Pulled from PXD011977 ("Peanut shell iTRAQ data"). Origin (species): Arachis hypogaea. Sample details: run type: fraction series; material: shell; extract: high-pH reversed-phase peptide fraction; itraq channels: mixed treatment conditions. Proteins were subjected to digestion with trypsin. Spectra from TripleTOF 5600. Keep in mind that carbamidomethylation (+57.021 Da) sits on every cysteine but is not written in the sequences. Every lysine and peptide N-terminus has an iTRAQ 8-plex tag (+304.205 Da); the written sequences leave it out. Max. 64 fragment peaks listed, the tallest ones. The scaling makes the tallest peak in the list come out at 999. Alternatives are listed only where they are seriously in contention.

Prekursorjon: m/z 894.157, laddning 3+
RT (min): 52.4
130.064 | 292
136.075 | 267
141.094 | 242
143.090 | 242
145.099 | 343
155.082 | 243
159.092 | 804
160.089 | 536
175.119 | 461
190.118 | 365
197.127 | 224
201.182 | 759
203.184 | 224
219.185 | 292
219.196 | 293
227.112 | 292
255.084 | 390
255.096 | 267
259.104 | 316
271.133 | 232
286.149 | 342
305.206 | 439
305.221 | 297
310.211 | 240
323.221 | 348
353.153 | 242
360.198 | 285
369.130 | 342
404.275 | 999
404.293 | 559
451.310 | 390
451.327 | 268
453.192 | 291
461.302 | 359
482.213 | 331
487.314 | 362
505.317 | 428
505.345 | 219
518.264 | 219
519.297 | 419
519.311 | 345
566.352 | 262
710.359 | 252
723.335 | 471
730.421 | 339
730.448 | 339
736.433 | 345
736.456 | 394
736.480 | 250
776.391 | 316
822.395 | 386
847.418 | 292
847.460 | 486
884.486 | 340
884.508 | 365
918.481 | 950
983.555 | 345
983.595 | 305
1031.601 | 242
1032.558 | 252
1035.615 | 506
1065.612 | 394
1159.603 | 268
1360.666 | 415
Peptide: VN(deam)AEGAALQGSGWVWLGLDK, probability 80%
Fragment assignments: 404.275 b1; 918.481 b7; 159.092 immonium W; 1035.615 y6; 847.460 b6; 736.456 y4; 451.310 y1; 519.311 b2; 1159.603 b9; 566.352 y2